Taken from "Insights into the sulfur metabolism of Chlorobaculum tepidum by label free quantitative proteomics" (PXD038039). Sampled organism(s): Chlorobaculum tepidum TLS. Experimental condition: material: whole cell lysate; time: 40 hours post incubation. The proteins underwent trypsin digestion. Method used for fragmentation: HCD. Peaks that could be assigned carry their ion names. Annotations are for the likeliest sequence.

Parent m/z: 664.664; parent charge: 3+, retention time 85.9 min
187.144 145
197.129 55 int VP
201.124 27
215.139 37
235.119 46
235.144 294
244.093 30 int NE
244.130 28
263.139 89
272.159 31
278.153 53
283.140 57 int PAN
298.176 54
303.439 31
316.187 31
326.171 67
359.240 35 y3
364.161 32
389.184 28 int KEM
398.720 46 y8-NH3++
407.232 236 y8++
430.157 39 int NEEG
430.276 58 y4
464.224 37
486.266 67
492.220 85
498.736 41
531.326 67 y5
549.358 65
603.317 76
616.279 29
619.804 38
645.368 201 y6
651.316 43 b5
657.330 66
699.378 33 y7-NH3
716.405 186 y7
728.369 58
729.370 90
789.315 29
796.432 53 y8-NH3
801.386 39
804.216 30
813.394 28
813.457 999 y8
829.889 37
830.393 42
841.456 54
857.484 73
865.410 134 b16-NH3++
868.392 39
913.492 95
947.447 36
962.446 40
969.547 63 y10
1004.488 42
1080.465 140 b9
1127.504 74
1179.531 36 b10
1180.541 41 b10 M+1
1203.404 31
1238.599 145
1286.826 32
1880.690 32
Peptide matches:
1. YKEMVNEEGVPANTALAR (prob. 99%)
PTMs: none | Matched intensity: 51% | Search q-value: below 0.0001 | Neutral mass: 1990.970 Da | Stretches of unproven order: Y1-V5, N6-E8, L16-R18
Likely also present: TITVALAGNPNAGK, 2+, precursor 663.87. Ions: b2 (215.139), b3 (316.187), y5 (486.266), y7 (657.330), y8 (728.369), y9 (841.456)